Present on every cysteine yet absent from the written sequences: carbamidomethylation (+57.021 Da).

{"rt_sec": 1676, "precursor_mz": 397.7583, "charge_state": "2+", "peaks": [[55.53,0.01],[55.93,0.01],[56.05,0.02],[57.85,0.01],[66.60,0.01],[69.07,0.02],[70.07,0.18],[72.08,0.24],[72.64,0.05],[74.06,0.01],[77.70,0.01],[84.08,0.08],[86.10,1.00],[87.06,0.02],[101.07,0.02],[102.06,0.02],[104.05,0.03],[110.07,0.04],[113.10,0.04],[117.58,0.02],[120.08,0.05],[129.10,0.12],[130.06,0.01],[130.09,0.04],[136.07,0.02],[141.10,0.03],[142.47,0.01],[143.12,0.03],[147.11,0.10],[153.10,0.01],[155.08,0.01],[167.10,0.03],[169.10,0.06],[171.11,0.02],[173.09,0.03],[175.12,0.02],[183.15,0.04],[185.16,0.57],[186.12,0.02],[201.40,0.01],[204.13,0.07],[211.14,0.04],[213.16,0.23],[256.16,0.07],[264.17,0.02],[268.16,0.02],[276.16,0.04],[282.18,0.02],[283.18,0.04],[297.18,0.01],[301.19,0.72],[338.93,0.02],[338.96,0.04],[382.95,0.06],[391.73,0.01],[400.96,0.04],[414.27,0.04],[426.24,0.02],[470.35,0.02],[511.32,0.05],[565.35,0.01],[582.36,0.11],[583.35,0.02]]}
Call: IVAPLPGK
P(correct): 99%
Mods: none
Chemical formula: C38H67N9O9
Backbone bonds with an ion: 6 of 7
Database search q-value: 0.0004
Protein: DNA translocase FtsK 2 (ftsK, A0A0K2G7I9)
Location: 381-388
Order not fixed by the main ion series: I1-V2
Labelled peaks:
147.11,y1+
204.13,y2+
301.19,y3+
414.27,y4+
511.32,y5+
256.16,y5++
582.36,y6+
213.16,b2+
129.10,y1-H2O+
130.09,y1-NH3+
186.12,y2-H2O+
283.18,y3-H2O+
185.16,a2+
141.10,int AP-CO
143.12,int VA-CO
155.08,int PG
169.10,int AP
171.11,int VA
183.15,int PL-CO
211.14,int PL
268.16,int VAP
282.18,int APL
70.07,immonium P
72.08,immonium V
84.08,immonium K-NH3
86.10,immonium L/I

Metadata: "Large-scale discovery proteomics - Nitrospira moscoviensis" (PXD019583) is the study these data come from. Sample: Nitrospira moscoviensis. Recorded for this sample: run type: fraction series; strain: M-1; genome: NZ_CP011801.1; material: cells; medium: NOB mineral salts medium with nitrite; setting: membrane bioreactor, steady state; extract: soluble protein fraction, high pH reversed-phase fractionated; fraction: high pH fraction 5. Proteins were proteolysed with trypsin. Recorded on Q Exactive.